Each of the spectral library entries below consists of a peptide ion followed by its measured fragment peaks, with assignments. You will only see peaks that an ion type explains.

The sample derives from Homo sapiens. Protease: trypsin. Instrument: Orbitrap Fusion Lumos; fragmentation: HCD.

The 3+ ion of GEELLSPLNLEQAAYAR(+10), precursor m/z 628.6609
136.075|34.1 (Y immonium)
159.076|24.8 (a2)
183.149|25.2 (int(PL-CO))
185.092|8.2 (int(SP))
185.127|14.1 (y1)
187.071|53.6 (b2)
211.144|13.7 (int(PL))
215.139|8.9 (int(EL-CO))
228.135|10.9 (int(LN))
243.134|14.9 (int(EL))
256.164|13.7 (y2)
298.176|8.2 (int(LSP))
316.114|58.5 (b3)
325.187|27.2 (int(PLN))
401.201|10.8 (a4)
412.219|16.9 (int(SPLN))
419.228|29.1 (y3)
429.199|26.0 (b4)
438.272|11.7 (int(PLNL))
490.267|45.8 (y4)
514.287|11.2 (a5)
542.284|12.5 (b5)
561.299|78.5 (y5)
567.313|10.5 (int(PLNLE))
611.305|8.0 (b6-H2O)
619.826|10.3 (y11-NH3++)
663.342|9.3 (y12-NH3++)
671.855|20.2 (y12++)
689.362|100.0 (y6)
800.402|12.0 (y7-H2O)
818.406|86.6 (y7)
931.490|42.2 (y8)
1028.510|9.9 (y9-NH3)
1029.516|11.9 (y9-NH3 iso1)
1045.533|67.7 (y9)
1158.623|22.0 (y10)
1255.676|14.5 (y11)
Certainty: 99%

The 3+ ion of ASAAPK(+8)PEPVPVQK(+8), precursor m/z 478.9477
131.081|37.9 (a2)
137.116|68.2 (y1-H2O)
155.127|18.2 (y1)
159.076|45.9 (b2)
212.103|39.0 (b3-H2O)
230.113|15.3 (b3)
265.174|12.8 (y2-H2O)
266.159|25.0 (y2-NH3)
283.186|22.3 (y2)
325.187|18.1 (int(PVQ))
460.261|15.3 (int(PK(+8)PE))
567.849|23.3 (y10++)
603.364|16.9 (y11++)
638.886|29.2 (y12++)
656.385|16.5 (int(PK(+8)PEPV))
675.430|39.8 (y6)
682.398|13.8 (y13++)
760.409|22.3 (b8)
901.525|100.0 (y8)
Certainty: 99%

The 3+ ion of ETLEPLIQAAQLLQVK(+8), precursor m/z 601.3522
155.127|21.9 (y1)
183.149|33.9 (int(PL-CO))
200.103|17.1 (int(QA))
203.102|16.9 (a2)
211.144|40.7 (int(PL))
213.087|20.8 (b2-H2O)
231.097|18.1 (b2)
242.150|32.5 (int(IQ))
243.134|27.9 (int(LE))
254.195|23.2 (y2)
271.140|14.9 (int(QAA))
313.188|11.6 (int(IQA))
324.228|22.4 (int(PLI))
326.172|32.8 (b3-H2O)
340.188|17.6 (int(LEP))
344.183|10.1 (b3)
355.235|17.7 (int(LIQ))
364.243|14.3 (y3-H2O)
365.228|19.1 (y3-NH3)
382.255|31.0 (y3)
384.225|11.1 (int(IQAA))
452.287|27.3 (int(PLIQ))
455.215|24.4 (b4-H2O)
473.225|30.0 (b4)
495.337|57.8 (y4)
523.325|14.8 (int(PLIQA))
552.267|11.3 (b5-H2O)
594.364|9.8 (int(PLIQAA))
608.424|56.2 (y5)
683.363|66.4 (b6)
719.458|28.8 (y6-NH3)
736.482|57.8 (y6)
778.437|13.0 (b7-H2O)
796.448|26.6 (b7)
807.520|83.0 (y7)
878.555|100.0 (y8)
924.500|10.0 (b8)
989.587|33.2 (y9-NH3)
1006.616|58.2 (y9)
1119.698|21.3 (y10)
Certainty: 90%